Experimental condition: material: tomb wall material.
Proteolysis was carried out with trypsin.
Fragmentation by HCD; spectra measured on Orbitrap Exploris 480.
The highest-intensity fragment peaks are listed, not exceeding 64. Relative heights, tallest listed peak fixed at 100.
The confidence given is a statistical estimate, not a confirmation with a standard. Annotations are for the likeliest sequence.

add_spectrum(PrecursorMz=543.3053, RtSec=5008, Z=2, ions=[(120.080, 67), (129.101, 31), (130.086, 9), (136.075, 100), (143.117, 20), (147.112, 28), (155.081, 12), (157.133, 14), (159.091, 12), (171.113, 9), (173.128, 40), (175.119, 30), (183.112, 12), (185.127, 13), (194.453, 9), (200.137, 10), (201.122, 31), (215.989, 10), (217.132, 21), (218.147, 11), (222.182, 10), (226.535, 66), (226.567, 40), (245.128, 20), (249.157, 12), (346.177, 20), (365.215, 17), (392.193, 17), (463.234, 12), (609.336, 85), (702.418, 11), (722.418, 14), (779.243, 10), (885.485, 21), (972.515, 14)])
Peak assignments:
136.08 immonium Y
609.34 y5
120.08 immonium F
173.13 a2
129.10 y1-H2O
201.12 b2
147.11 y1
885.49 y7
217.13 internal PF-CO
245.13 internal PF
346.18 b3-H2O
392.19 internal PFF
365.22 y3
722.42 y6
972.52 y8
463.23 internal PFFA
183.11 b2-H2O
218.15 y2
200.14 y2-H2O
130.09 y1-NH3
Possible peptides:
* LSYLPFFAK, near certain
Order not fixed by the main ion series: P5-F6